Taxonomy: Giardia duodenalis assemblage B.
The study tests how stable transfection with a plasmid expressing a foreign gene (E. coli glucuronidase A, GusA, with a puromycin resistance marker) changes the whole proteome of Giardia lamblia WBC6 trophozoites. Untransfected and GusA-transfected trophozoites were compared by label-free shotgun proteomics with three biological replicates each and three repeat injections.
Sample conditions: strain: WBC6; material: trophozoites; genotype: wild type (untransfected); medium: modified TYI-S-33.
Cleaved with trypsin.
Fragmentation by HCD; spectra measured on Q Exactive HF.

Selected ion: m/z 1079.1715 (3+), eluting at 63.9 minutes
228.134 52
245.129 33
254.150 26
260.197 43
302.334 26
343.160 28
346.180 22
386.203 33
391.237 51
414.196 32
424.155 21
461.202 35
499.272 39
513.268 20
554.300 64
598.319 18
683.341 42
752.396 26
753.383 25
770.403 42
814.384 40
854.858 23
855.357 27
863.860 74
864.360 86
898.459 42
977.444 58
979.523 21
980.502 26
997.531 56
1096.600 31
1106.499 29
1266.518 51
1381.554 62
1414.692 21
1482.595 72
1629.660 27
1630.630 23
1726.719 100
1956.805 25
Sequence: ASLNIDGVQVVAINDPFTDC[Carbamidomethyl]EYMEYMLK (confidence 99%)
Modified residues: carbamidomethylation on C20
Precursor error: +0.1 ppm
Explained intensity: 88%
Backbone bonds with an ion: 17 of 27
Protein match: Glyceraldehyde-3-phosphate dehydrogenase (QR46_3453, A0A132NR14)
Observed mass: 3234.493 Da
Order taken from the database: A1-N4, I5-V8, A12-D15, L27-K28
Interpreted peaks: 1726.719 is y13, 864.360 is y13(2+) iso1, 863.860 is y13(2+), 1482.595 is y11, 554.300 is y4, 1381.554 is y10, 977.444 is y7, 997.531 is b10, 228.134 is internal LN, 391.237 is y3, 1266.518 is y9, 260.197 is y2, 683.341 is y5, 898.459 is b9, 770.403 is b8, 814.384 is y6, 461.202 is internal DPFT, 245.129 is internal PF, 386.203 is b4, 414.196 is internal AIND, 1096.600 is b11, 1106.499 is y8, 343.160 is internal NID, 1629.660 is y12, 855.357 is y13-NH3(2+), 254.150 is b3-H2O, 752.396 is b8-H2O, 980.502 is b10-NH3, 753.383 is b8-NH3, 854.858 is y13-H2O(2+), 424.155 is internal EYM, 979.523 is b10-H2O